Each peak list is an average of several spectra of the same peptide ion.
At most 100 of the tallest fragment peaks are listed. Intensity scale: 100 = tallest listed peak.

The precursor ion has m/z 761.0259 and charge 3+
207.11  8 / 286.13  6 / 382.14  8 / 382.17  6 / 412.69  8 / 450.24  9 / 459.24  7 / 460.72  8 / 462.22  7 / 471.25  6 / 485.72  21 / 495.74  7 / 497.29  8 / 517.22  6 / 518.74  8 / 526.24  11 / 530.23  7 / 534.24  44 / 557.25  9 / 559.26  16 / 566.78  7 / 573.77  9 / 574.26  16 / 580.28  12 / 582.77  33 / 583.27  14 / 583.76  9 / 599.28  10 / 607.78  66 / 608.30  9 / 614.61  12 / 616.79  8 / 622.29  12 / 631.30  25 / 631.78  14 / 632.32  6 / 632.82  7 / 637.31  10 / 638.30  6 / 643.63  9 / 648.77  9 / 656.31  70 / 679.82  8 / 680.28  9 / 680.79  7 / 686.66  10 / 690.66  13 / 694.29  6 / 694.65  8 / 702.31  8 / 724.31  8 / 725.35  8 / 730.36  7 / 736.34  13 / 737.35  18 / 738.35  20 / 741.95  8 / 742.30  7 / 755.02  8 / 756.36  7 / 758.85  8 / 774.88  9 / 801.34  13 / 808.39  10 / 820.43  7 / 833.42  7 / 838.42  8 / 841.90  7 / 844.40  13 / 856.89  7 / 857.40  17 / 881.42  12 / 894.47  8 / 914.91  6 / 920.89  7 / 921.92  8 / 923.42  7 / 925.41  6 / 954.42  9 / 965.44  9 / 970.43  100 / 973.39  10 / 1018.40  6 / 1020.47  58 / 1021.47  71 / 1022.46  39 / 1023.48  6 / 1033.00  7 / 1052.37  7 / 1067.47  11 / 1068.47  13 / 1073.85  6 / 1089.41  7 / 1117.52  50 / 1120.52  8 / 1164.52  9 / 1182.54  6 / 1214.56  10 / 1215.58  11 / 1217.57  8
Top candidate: DQNQIHSFPPPPDATDAFQR
Reliability: very strong, 99%
Mods: none | Explained intensity: 59% | Backbone bonds with an ion: 10 of 19 | Order not shown by the fragments: D1-I5, S7-F8, T15-A17, F18-R20
Interpreted peaks: y3 at 450.24, y6 at 737.35, y7 at 808.39, y8 at 923.42, y8++ at 462.22, y9 at 1020.47, y10 at 1117.52, y10++ at 559.26, y11 at 1214.56, y11++ at 607.78, y12++ at 656.31, y15++ at 841.90, b5 at 599.28, b6 at 736.34, b8 at 970.43, b8++ at 485.72, b9 at 1067.47, b9++ at 534.24, b10 at 1164.52, b10++ at 582.77, b11++ at 631.30, b12++ at 679.82, b10-H2O++ at 573.77, b10-NH3++ at 574.26, b11-H2O++ at 622.29, p-H2O+++ at 755.02, b10++ M+1 at 583.27, b10++ M+2 at 583.76, y11++ M+1 at 608.30, y9 M+1 at 1021.47, y9 M+2 at 1022.46, b9 M+1 at 1068.47, y11 M+1 at 1215.58

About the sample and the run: The biological source of the sample is Zea mays. Spectra were acquired by CID fragmentation.